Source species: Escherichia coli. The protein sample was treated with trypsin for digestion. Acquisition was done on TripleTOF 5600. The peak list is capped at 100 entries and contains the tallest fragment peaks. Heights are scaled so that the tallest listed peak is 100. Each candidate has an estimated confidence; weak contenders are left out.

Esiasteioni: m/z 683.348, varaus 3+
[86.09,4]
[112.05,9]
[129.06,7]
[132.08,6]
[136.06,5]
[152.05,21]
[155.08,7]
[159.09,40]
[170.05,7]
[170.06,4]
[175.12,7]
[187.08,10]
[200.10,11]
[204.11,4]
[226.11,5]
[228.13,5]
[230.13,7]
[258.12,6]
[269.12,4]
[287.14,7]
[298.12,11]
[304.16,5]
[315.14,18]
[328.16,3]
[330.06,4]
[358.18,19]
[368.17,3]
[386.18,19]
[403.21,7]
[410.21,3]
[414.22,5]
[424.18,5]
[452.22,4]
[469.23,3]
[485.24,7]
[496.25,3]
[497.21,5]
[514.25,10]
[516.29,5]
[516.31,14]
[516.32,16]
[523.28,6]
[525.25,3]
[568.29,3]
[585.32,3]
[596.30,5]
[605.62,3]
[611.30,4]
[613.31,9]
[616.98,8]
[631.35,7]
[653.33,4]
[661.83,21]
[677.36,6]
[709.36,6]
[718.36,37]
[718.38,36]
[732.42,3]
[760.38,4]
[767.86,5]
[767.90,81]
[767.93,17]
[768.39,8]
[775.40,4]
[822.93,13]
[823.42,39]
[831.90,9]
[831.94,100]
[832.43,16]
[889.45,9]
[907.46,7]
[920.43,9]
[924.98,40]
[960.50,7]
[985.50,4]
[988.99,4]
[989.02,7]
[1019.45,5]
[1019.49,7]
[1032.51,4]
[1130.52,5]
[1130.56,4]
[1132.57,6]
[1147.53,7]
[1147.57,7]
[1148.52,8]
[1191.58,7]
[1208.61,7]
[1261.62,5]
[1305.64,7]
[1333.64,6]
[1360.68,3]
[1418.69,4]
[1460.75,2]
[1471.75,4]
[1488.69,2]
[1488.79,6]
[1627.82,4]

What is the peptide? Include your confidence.
  AGAWQVINYREEDLVER - 99%

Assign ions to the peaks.
175.12 is y1, 230.13 is int. AW-CO, 258.12 is int. AW, 287.14 is y2-NH3, 304.16 is y2, 368.17 is b4-H2O, 386.18 is b4, 497.21 is b5-NH3, 514.25 is b5, 516.31 is y4, 585.32 is a6, 596.30 is y9-NH3++, 613.31 is b6, 616.98 is y14+++, 661.83 is y10++, 709.36 is b12++, 718.36 is y11++, 760.38 is y6, 767.90 is y12++, 822.93 is y13-H2O++, 823.42 is b8-NH3, 831.94 is y13++, 924.98 is y14++, 960.50 is y15++, 985.50 is b9-H2O, 988.99 is y16++, 1191.58 is y9-NH3, 1208.61 is y9, 1418.69 is y11-NH3, 1627.82 is b14-H2O